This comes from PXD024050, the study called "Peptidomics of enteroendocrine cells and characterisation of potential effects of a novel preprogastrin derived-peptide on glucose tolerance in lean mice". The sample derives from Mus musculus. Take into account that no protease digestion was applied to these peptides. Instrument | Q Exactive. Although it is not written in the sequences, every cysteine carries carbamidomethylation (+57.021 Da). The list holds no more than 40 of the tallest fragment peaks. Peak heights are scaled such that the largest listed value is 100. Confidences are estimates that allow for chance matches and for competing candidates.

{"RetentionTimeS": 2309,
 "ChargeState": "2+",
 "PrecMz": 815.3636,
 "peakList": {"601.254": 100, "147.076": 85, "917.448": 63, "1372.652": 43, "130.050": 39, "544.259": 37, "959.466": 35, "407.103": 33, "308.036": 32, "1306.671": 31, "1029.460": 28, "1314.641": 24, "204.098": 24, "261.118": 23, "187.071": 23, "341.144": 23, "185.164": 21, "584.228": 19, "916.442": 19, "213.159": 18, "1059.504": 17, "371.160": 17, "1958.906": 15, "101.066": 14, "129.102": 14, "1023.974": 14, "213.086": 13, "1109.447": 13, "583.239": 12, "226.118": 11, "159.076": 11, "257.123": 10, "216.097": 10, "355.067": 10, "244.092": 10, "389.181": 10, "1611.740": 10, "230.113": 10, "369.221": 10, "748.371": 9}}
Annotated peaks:
130.05: y1-NH3
147.08: y1
185.16: a2
187.07: y2-NH3
204.10: y2
213.09: int(PD)
213.16: b2
244.09: y3-NH3
261.12: y3
341.14: int(NEP)
583.24: y6-H2O
584.23: y6-NH3
601.25: y6
1029.46: b10
Assignment: LVAGEMGQNEPDQGGQ (confidence 90%)
Mods: none
Formula: C65H104N20O27S
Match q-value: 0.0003
Protein match: 3-hydroxyacyl-CoA dehydrogenase type-2 (Hsd17b10, O08756)
Taxon: Mus musculus
Measured neutral mass: 1628.713 Da